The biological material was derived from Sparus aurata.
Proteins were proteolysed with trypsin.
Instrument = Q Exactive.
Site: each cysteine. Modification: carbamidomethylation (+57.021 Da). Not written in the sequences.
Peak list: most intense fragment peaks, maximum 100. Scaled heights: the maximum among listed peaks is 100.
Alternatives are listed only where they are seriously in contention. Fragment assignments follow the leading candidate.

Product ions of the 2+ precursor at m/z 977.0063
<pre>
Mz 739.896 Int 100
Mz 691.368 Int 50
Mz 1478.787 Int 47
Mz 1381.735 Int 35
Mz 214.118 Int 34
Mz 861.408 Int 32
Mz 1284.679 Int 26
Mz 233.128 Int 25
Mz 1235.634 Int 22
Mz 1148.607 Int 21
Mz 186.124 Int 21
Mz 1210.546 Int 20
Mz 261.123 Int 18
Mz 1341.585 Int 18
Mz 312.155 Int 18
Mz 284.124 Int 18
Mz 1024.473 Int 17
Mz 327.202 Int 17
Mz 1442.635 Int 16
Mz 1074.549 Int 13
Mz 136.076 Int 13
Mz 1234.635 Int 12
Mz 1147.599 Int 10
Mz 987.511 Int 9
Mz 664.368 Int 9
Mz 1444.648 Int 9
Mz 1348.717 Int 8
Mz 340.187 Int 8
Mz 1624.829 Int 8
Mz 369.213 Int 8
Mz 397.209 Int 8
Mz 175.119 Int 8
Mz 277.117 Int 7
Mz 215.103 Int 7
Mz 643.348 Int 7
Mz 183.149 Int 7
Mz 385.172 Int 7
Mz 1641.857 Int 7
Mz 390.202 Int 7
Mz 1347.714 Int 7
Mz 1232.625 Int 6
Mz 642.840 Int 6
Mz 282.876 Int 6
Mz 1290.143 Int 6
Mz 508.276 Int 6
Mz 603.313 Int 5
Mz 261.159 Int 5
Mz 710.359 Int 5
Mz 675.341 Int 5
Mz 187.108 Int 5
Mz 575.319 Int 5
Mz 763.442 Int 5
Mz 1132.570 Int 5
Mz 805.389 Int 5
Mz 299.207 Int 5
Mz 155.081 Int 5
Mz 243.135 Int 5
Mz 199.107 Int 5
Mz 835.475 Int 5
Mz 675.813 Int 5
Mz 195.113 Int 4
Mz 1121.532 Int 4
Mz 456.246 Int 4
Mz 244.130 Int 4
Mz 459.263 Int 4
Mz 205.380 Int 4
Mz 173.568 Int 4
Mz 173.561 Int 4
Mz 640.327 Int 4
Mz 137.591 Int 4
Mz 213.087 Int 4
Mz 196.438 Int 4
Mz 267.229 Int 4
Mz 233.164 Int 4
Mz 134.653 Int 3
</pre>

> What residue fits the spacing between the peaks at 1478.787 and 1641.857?
With a residue mass of 163.063, tyrosine (Y) matches the gap of 163.070.

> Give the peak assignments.
175.119 -> y1 +R, 987.511 -> y8, 1074.549 -> y9 +S, 1284.679 -> y11 +PL, 642.840 -> y11++, 1381.735 -> y12 +P, 691.368 -> y12++, 1478.787 -> y13 +P, 739.896 -> y13++, 1641.857 -> y14 +Y, 215.103 -> b2 +DV, 312.155 -> b3 +P, 1624.829 -> y14-NH3, 187.108 -> a2, 136.076 -> immonium Y

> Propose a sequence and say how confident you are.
{"DVPYPPPLSEEIQEALR": 0.99}
Probably co-isolated: NVIFEISPSEAVGVFDVK, charge 2, m/z 975.52; its peaks: 214.118 -> b2, 327.202 -> b3, 508.276 -> y4, 603.313 -> b5, 664.368 -> y6, 1147.599 -> y11, 1234.635 -> y12, 1347.714 -> y13